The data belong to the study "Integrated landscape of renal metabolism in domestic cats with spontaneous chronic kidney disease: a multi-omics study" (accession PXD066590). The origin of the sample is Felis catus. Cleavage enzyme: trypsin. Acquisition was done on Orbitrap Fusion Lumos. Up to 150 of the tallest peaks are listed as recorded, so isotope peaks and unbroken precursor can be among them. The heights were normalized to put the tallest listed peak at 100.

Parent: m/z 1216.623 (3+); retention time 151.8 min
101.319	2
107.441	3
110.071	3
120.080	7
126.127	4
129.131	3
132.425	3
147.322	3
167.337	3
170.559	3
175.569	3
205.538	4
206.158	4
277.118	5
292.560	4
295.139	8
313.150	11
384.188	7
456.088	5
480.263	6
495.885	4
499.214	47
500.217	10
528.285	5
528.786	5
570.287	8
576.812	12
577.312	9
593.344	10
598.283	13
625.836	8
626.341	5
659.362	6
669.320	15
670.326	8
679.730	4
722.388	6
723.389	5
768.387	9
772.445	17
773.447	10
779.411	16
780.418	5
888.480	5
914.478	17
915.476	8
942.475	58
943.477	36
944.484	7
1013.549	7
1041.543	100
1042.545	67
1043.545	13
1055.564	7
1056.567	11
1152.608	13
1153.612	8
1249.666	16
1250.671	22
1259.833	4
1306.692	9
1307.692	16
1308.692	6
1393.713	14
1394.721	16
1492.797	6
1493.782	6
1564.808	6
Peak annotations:
y5: 659.362
y6 +L: 772.445
y9 +PAD: 1055.564
y9²⁺: 528.285
y10 +P: 1152.608
y10²⁺: 576.812
y11 +P: 1249.666
y12 +G: 1306.692
y13 +S: 1393.713
y14 +V: 1492.797
b2 +[+229.1629]-SY: 480.263
b3 +I: 593.344
b4 +E: 722.388
b5 +G: 779.411
b6 +Y: 942.475
b7 +V: 1041.543
a6: 914.478
a7: 1013.549
internal FE: 277.118
internal PSQ-H2O: 295.139
internal PSQ: 313.150
internal PSQA: 384.188
internal PSQAD: 499.214
internal PSQADV: 598.283
imm. H: 110.071
imm. F: 120.080
reporter ion: 126.127
reporter ion: 129.131
internal PSQAD+i: 500.217
y9²⁺+i: 528.786
y10²⁺+i: 577.312
b4+i: 723.389
y6+i: 773.447
b5+i: 780.418
a6+i: 915.476
b6+i: 943.477
b6+2i: 944.484
b7+i: 1042.545
b7+2i: 1043.545
y10+i: 1153.612
y11+i: 1250.671
y13+i: 1394.721
Proposed sequence: [+229.1629]-SYIEGYVPSQADVAVFEAVSGPPPADLYHALR, highly likely
Explained intensity: 81%
Bonds covered: 14 of 31
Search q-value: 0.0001
Protein match: Elongation factor 1-beta (EEF1B2, A0ABI7ZC41)
Protein's organism: Felis catus
Precursor neutral mass: 3646.847 Da
Residues whose order the peaks leave open: S1-Y2, P8-A18, P24-D26, Y28-R32